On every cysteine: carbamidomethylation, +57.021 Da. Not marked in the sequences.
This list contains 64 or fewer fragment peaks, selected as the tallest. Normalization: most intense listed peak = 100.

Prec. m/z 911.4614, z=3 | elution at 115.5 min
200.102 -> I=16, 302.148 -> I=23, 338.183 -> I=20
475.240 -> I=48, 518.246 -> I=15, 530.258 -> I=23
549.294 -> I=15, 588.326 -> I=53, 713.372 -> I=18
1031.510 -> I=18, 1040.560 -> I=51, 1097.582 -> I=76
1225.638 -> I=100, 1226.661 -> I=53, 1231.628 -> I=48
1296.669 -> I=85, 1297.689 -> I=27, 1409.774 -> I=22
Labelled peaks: 338.183: y2+; 475.240: y3+; 588.326: y4+; 1040.560: y9+; 1097.582: y10+; 549.294: y10++; 1225.638: y12+; 1296.669: y13+; 1409.774: y14+; 1031.510: y20++; 1231.628: y24++; 200.102: AQ internal; 302.148: PGF internal; 530.258: PGFVE internal
ID: AAQPGFVETSFSTIAGAGPNGAIIHYR
Posterior probability: 90%
Close rivals: none in contention
Chemical formula: C123H186N34O37
Precursor mass error: -3.5 ppm
Share of listed intensity explained: 84%
Protein match: Uncharacterized protein (CHLRE_09g408851v5, A0A2K3DFG8)
Location: 190-216
Organism: Chlamydomonas reinhardtii
Precursor neutral mass: 2731.362 Da
Order not fixed by the main ion series: A1-Q3, P4-V7, E8-T13, G16-A17, P19-I23, Y26-R27

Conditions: Sampled organism(s): Chlamydomonas reinhardtii. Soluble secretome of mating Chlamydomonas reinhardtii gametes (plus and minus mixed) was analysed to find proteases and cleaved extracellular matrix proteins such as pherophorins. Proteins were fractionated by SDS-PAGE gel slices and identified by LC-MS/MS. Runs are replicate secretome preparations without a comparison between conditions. Recorded for this sample: material: soluble secretome of mating gametes; extract: SDS-PAGE gel slice, tryptic digest. Proteins were cut into peptides with trypsin. Data acquired on Orbitrap Fusion.